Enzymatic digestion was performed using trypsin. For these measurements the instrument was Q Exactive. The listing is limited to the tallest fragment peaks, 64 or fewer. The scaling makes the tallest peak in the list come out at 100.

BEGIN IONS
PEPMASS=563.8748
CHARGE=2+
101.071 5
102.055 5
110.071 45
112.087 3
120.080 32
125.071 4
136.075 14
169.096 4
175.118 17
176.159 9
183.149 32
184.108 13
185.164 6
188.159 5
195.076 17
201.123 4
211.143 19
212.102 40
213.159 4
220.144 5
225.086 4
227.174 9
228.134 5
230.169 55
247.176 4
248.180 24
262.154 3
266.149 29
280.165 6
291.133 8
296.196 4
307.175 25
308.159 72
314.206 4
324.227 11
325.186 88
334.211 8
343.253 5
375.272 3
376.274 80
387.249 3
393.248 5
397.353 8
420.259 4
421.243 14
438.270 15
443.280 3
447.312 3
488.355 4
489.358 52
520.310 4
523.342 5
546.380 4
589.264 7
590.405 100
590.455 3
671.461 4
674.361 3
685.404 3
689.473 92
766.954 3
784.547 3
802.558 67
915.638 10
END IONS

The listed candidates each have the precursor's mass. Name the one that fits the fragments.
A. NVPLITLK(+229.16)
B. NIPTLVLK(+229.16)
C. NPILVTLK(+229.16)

C fits best.

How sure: 99%
Assigned peaks: {"183.149": "internal PI-CO", "184.108": "a2", "185.164": "internal LV-CO", "195.076": "b2-NH3", "201.123": "internal VT", "211.143": "internal PI", "212.102": "b2", "213.159": "internal LV", "227.174": "internal IL", "230.169": "intact tag", "296.196": "internal LVT-H2O", "307.175": "b3-H2O", "308.159": "b3-NH3", "314.206": "internal LVT", "324.227": "internal PIL", "325.186": "b3", "376.274": "y1", "420.259": "b4-H2O", "421.243": "b4-NH3", "438.270": "b4", "489.358": "y2", "520.310": "b5-NH3", "590.405": "y3", "671.461": "y4-H2O", "689.473": "y4", "784.547": "y5-H2O", "802.558": "y5", "915.638": "y6"}